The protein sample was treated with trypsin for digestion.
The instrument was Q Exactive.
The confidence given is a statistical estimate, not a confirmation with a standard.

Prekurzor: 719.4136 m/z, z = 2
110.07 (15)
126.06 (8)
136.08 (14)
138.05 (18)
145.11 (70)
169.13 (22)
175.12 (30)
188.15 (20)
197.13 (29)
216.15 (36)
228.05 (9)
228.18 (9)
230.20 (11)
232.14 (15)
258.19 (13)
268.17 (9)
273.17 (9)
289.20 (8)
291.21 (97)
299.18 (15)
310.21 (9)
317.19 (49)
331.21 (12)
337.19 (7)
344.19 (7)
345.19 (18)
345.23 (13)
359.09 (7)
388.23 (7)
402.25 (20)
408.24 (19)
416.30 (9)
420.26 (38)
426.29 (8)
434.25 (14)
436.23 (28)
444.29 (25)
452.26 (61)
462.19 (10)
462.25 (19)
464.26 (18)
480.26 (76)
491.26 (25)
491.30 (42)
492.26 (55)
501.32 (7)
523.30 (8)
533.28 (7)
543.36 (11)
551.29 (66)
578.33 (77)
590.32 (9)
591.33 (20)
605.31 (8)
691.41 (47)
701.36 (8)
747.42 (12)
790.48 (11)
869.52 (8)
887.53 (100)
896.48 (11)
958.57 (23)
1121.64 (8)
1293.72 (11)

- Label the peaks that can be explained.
  m/z 291.21: y1 +K[+144.1021]
m/z 420.26: y2 +E
m/z 491.30: y3 +A
m/z 578.33: y4 +S
m/z 691.41: y5 +I
m/z 790.48: y6 +V
m/z 887.53: y7 +P
m/z 958.57: y8 +A
m/z 1121.64: y9 +Y
m/z 216.15: b1 +[+144.1021]-A
m/z 317.19: b2 +T
m/z 480.26: b3 +Y
m/z 551.29: b4 +A
m/z 747.42: b6 +PV
m/z 402.25: y2-H2O
m/z 869.52: y7-H2O
m/z 299.18: b2-H2O
m/z 462.25: b3-H2O
m/z 533.28: b4-H2O
m/z 188.15: a1
m/z 289.20: a2
m/z 452.26: a3
m/z 523.30: a4
m/z 169.13: PV-CO internal
m/z 197.13: PV internal
m/z 268.17: APV internal
m/z 310.21: PVI internal
m/z 136.08: imm(Y)
m/z 145.11: tag ion

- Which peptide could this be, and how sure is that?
  1. [+144.1021]-ATYAPVISAEK[+144.1021], 99%

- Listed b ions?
  b1, b2, b3, b4 and b6.

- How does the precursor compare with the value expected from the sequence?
  Calculated m/z 719.4132 implies an error of +0.5 ppm.

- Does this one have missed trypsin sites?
  No site was missed.

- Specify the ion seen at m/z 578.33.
  m/z 578.33, ion y4, the last 4 residues (SAEK), charge 1+.